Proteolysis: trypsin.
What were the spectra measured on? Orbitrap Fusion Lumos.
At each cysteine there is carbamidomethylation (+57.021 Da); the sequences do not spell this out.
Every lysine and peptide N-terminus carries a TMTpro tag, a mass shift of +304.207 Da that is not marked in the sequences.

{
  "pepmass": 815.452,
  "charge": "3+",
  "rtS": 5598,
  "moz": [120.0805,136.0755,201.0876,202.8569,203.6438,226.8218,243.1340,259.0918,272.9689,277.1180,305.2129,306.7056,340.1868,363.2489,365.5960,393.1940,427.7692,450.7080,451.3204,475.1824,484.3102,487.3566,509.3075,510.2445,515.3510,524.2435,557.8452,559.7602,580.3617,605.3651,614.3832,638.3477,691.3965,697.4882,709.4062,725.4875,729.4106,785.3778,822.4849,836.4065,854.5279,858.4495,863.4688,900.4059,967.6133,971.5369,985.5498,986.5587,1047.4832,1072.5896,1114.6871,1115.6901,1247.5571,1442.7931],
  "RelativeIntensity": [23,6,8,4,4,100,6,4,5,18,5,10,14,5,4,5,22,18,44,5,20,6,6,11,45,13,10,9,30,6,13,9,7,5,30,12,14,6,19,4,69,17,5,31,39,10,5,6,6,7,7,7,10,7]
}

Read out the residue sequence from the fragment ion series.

For precursor m/z 815.452 and charge 3+: neutral mass 2443.334 Da.

y ions: C-terminus first, starting mass water plus a proton (19.018):
y1 451.3204: +432.3026 = K(+304.21)
y2 580.3617: +129.0413 = E
y3 709.4062: +129.0445 = E
y4 822.4849: +113.0787 = L/I
y5 985.5498: +163.0649 = Y
y6 1072.5896: +87.0398 = S
Final y -> MH+: 1371.75 = unidentified residues

b ions read from the N-terminal end; the starting point is a proton (1.007):
b2 515.3510: +514.3437 = tentatively L/I + P, after taking off the terminal +304.21, order unknown
b4 725.4875: +210.1365 = tentatively L/I + P, order unknown
b5 854.5279: +129.0404 = E
b6 967.6133: +113.0854 = L/I
b7 1114.6871: +147.0738 = F

Given the precursor mass, the b ion at 1114.6871 and the y ion at 1072.5896 break bonds that are 258.07 apart: tentatively E + E

These steps get as far as [514.3437 Da][210.1365 Da]ELF[258.07 Da]SYLEEK, leaving the gaps open. L = Leu or Ile.

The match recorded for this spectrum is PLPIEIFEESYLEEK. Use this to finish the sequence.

[+304.2071]-PL weighs 514.344, for the gap of 514.3437.
PI weighs 210.137, for the gap of 210.1365.
EE weighs 258.085, for the gap of 258.07.
Its calculated mass is 2443.338 Da, and the precursor gives 2443.334.

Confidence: 99%
Interpreted peaks:
- 451.3204: y1
- 580.3617: y2
- 709.4062: y3
- 822.4849: y4
- 985.5498: y5
- 1072.5896: y6
- 515.3510: b2
- 725.4875: b4
- 854.5279: b5
- 967.6133: b6
- 1114.6871: b7
- 691.3965: y3-H2O
- 487.3566: a2
- 697.4882: a4
- 243.1340: internal-IE
- 259.0918: internal-EE
- 277.1180: internal-FE
- 340.1868: internal-PIE
- 120.0805: F immonium
- 136.0755: Y immonium
- 305.2129: intact tag
- 986.5587: y5 13C
- 1115.6901: b7 13C